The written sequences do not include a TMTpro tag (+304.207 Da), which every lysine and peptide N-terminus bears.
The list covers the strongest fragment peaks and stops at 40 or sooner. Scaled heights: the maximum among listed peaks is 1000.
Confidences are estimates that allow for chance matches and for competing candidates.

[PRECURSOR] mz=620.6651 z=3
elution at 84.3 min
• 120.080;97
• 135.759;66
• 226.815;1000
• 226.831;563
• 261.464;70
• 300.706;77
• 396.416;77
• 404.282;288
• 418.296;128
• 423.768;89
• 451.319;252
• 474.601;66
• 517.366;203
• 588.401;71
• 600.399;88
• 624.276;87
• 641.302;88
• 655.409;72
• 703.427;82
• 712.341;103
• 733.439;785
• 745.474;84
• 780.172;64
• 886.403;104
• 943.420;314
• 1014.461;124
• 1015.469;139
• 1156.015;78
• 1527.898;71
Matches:
  VITDIAGSSAW[Trp->Kynurenin]FER	85%
Monoisotopic mass: 1858.9750 Da
Intensity explained: 45%
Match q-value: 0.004
Measured neutral mass: 1858.973 Da
Stretches of unproven order: T3-D4, W11-R14
Peak assignments: y4 = 641.30, y5 = 712.34, y7 = 886.40, y8 = 943.42, y9 = 1014.46, b1 = 404.28, b2 = 517.37, b4 = 733.44, y4-17 = 624.28, b3-18 = 600.40, immonium F = 120.08, y9 isotope = 1015.47

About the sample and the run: Peptides were produced with trypsin as the protease. The instrument in this experiment was Orbitrap Fusion Lumos.